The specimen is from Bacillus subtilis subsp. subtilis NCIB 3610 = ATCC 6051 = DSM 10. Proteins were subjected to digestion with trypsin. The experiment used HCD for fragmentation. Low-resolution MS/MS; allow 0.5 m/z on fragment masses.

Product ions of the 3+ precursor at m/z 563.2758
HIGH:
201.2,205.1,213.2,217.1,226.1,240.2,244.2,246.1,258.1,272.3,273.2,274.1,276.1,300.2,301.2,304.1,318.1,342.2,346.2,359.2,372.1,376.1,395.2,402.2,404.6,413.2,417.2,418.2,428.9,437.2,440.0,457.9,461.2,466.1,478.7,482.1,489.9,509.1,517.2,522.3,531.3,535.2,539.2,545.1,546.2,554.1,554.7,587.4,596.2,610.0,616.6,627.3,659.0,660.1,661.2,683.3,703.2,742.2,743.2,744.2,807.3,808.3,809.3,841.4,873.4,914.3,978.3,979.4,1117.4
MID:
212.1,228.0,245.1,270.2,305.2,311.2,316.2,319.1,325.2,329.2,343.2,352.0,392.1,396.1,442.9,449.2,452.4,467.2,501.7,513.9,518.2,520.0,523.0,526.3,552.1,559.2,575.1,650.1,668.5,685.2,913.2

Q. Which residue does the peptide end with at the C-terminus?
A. Lysine (K)

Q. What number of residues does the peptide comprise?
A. Peptide length = 15 residues.

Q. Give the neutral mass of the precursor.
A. First m/z − 1.00728, then × 3: 1686.806 Da.

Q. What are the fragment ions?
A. y2 (276.1) | y3 (413.2) | y4 (526.3) | y5 (627.3) | y6 (742.2) | y7 (873.4) | y7++ (437.2) | y8++ (501.7) | y9 (1117.4) | y9++ (559.2) | y10++ (610.0) | y11+++ (440.0) | b3 (272.3) | b10++ (531.3) | y2-H2O (258.1) | y3-H2O (395.2) | a3 (244.2)

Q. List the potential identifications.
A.
- IGTVVTDEMDTLHEK (prob. 90%)

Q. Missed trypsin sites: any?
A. It has none.

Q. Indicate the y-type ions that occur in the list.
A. y2, y3, y4, y5, y6, y7, y8, y9, y10 and y11.

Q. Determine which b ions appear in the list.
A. b3 and b10.

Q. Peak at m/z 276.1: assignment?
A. The peak at m/z 276.1 is assigned to y2, which represents the last 2 residues (EK), charge 1+.